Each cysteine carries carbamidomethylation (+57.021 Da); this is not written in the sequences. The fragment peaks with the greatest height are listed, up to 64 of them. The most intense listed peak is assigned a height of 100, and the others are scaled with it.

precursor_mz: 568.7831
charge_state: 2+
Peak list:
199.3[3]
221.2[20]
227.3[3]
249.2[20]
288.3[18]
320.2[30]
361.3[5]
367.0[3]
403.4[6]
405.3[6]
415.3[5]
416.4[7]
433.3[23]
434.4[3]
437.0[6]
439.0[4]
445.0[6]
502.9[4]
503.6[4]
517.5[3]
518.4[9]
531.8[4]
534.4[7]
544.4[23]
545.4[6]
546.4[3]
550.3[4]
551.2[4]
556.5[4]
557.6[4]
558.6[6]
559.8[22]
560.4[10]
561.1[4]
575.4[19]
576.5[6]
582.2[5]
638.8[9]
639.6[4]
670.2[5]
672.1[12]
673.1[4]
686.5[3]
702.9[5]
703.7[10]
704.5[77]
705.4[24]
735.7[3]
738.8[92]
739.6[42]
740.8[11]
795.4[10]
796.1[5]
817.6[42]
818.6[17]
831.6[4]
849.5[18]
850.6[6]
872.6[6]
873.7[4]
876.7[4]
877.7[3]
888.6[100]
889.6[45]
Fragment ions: y2 +LR = 288.3, y3 +D = 403.4, y4 +D = 518.4, y5 +G = 575.4, y6 +E = 704.5, y7 +L = 817.6, y8 +A = 888.6, b2 +TF = 249.2, b3 +A = 320.2, b4 +L = 433.3, b8 = 849.5, y6-H2O = 686.5, b4-H2O = 415.3, b5-H2O = 544.4, b8-H2O = 831.6, a2 = 221.2, a4 = 405.3, p-H2O^2 = 559.8, b4 iso1 = 434.4, b5-H2O iso1 = 545.4, y5 iso1 = 576.5, y6 iso1 = 705.4, y7 iso1 = 818.6, b8 iso1 = 850.6, y8 iso1 = 889.6
What it could be:
  TFALEGDDLR - 99%
Modifications: none; Elemental formula: C49H77N13O18; Share of listed intensity explained: 62%; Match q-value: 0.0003; From protein: PsbP C-terminal domain-containing protein (SELMODRAFT_47401, D8S758); Protein's organism: Selaginella moellendorffii; Neutral mass: 1135.552 Da; Order not fixed by the main ion series: T1-F2, L9-R10

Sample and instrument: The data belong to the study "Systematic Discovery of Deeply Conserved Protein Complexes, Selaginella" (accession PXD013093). The sample analysed here came from Selaginella moellendorffii. Experimental condition: run type: fraction series; material: green tissue; extract: native protein extract, size exclusion chromatography; fraction: SEC fraction 30. Cleavage enzyme: trypsin. The instrument was Orbitrap Fusion Lumos. Fragment m/z values are accurate only to about 0.5.